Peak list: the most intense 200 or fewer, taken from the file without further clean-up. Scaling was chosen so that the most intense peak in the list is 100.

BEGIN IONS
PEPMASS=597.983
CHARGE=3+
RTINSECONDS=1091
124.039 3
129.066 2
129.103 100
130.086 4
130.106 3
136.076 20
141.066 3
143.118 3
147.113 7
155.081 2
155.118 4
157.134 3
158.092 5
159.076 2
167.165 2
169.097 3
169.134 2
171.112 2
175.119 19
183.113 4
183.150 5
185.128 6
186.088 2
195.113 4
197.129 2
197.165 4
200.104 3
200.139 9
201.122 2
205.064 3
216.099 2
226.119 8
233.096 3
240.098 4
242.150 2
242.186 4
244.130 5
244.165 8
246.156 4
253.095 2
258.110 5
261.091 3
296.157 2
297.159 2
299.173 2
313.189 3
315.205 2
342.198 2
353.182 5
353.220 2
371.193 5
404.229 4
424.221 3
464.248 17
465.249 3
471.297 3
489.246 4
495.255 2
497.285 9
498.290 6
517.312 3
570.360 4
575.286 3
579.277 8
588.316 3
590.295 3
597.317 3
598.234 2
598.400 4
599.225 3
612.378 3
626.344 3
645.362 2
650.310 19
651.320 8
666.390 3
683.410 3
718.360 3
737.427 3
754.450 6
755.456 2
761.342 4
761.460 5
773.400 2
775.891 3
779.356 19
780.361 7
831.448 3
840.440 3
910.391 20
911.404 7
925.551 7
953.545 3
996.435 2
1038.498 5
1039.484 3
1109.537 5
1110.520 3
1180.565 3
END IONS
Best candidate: KLEQLAAKMEADSTTR (99%)
Elemental formula: C74H130N22O27S
Calculated monoisotopic mass: 1790.9196 Da
Share of listed intensity explained: 33%
Source protein: Putative Tol-Pal system protein YbgF (Modular protein) (NITMOv2_3694, A0A0K2GGL8)
Precursor neutral mass: 1790.927 Da
Order taken from the database: K1-L2, E3-L5, S13-T15
Fragment ions:
910.391: y8
779.356: y7
650.310: y6
175.119: y1
464.248: y4
579.277: y5
651.320: y6 isotope
780.361: y7 isotope
754.450: b7
1038.498: y9
1109.537: y10
158.092: y1-NH3
371.193: internal LEQ
353.182: internal LEQ-H2O
242.186: b2
761.342: y7-H2O
612.378: b5
465.249: y4 isotope
1180.565: y11
666.390: b6-NH3
683.410: b6
775.891: y14++
313.189: internal QLA
737.427: b7-NH3
755.456: b7 isotope
353.220: b3-H2O

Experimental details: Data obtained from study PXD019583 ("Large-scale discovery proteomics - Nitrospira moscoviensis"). organism=Nitrospira moscoviensis. The sample: strain: M-1; genome: NZ_CP011801.1; material: cells; medium: NOB mineral salts medium with nitrite; setting: membrane bioreactor, steady state; extract: membrane protein fraction (DDM solubilised). The protein sample was treated with trypsin for digestion. Acquisition was done on Q Exactive.